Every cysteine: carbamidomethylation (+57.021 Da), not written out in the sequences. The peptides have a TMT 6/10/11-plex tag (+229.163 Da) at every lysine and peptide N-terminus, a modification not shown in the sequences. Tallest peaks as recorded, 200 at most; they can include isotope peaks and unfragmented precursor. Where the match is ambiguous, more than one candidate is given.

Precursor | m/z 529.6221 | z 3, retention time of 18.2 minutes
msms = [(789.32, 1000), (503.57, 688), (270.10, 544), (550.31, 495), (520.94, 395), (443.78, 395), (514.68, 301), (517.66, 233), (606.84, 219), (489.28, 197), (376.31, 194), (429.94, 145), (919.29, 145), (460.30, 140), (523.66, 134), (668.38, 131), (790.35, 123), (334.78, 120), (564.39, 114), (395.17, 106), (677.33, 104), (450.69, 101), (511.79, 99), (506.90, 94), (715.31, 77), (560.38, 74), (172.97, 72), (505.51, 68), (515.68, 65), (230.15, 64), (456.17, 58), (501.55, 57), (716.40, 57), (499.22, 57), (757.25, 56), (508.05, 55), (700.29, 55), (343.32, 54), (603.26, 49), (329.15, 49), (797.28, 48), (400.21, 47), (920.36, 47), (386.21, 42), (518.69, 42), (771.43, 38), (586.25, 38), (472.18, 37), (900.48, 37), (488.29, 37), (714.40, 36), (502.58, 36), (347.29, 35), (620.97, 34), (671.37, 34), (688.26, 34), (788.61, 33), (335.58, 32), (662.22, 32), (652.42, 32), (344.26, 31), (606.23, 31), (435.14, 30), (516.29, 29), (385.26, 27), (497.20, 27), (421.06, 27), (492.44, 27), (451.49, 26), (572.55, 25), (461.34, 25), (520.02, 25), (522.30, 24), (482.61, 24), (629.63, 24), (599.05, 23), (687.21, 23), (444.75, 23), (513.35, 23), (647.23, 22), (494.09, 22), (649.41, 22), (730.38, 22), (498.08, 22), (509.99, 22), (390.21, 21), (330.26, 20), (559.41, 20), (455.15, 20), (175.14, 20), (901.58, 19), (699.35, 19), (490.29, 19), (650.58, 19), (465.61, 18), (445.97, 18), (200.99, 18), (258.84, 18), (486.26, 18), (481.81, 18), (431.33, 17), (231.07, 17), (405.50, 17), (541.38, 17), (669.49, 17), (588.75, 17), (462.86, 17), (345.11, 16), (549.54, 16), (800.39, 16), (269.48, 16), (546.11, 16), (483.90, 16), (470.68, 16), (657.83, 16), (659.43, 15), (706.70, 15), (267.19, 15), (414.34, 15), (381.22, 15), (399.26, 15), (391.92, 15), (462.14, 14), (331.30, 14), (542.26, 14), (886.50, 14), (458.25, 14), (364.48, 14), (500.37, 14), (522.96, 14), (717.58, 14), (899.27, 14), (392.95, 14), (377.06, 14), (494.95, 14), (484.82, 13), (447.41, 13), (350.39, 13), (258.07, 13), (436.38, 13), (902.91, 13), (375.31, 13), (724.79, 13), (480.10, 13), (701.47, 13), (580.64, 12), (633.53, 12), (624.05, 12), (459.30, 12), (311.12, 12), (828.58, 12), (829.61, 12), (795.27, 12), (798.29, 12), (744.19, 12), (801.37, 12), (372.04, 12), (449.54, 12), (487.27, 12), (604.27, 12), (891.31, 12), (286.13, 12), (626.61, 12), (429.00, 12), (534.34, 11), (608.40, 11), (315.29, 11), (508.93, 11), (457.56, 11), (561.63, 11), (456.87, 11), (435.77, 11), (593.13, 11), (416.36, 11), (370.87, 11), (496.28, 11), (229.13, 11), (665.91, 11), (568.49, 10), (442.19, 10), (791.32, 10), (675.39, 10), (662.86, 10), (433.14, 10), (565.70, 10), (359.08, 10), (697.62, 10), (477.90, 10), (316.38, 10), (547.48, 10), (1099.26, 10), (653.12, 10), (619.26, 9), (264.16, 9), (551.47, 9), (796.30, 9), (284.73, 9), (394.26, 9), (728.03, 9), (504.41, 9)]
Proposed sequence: VTSCLEHALTAR
Match confidence: secure, 99%
Modified residues: only the fixed ones
Intensity explained: 13%
Bonds covered: 5 of 11
Protein's organism: Mus musculus
Neutral mass: 1585.844 Da
Residues the ladder does not order: V1-C4, H7-A8, T10-R12
What each peak is:
  334.78 y6^2+
  347.29 y3
  460.30 y4
  461.34 y4 isotope
  489.28 a3
  513.35 y5-18
  523.66 parent-18^3+
  564.39 b8^2+
  668.38 y6
  669.49 y6 isotope
  677.33 b4
  797.28 y7
  798.29 y7 isotope
  919.29 b6
  920.36 b6 isotope

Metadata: Sample origin: Mus musculus. Sample details: material: liver; strain: Collaborative Cross inbred strains (mixed); mixed: 10 Collaborative Cross mice of both sexes plus pooled reference channel. Protease used: trypsin. For these measurements the instrument was Orbitrap Fusion Lumos and fragmentation was done by CID. Fragment masses are of low resolution, good to about 0.5 m/z.